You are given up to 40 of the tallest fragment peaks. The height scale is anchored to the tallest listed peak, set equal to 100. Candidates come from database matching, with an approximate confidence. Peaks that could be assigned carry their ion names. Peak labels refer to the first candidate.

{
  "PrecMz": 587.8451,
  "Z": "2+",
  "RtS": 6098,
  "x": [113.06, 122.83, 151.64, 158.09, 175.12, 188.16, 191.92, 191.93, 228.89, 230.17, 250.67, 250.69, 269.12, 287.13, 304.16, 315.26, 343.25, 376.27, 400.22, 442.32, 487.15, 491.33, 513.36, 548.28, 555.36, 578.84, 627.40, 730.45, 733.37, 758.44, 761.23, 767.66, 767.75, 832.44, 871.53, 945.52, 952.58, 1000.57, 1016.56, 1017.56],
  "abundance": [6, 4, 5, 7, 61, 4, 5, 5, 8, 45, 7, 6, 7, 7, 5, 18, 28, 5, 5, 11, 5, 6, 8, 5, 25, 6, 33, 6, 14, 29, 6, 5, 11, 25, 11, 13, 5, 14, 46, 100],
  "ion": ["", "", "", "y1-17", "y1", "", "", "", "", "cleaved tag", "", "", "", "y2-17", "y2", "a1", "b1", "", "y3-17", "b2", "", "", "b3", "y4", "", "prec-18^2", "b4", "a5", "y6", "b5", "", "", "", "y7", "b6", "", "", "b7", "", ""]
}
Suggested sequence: [+229.1629]-LVANMLER
Assignment confidence: 99%
Close rivals: none close
Mods: a TMT 6/10/11-plex tag on the N-terminus | Formula: C48[13C]4H92N13[15N]O14S | Monoisotopic mass: 1173.6743 Da | Bond coverage: 7 of 7 | Observed mass: 1173.676 Da | Stretches of unproven order: none

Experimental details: The analysed material came from Lacticaseibacillus rhamnosus. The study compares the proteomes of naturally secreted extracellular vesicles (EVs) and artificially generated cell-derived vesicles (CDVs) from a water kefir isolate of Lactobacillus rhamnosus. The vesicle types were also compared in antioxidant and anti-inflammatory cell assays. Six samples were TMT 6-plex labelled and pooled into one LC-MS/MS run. Recorded for this sample: strain: BS-Pro-8 (KCTC 15876BP); material: bacterial vesicles (extracellular vesicles and cell-derived vesicles, pooled); method: TMT 6-plex, nano-LC C18, Orbitrap Exploris 480; tmt channels: extracellular vesicles and cell-derived vesicles. Proteolysis: trypsin. Acquired with HCD fragmentation.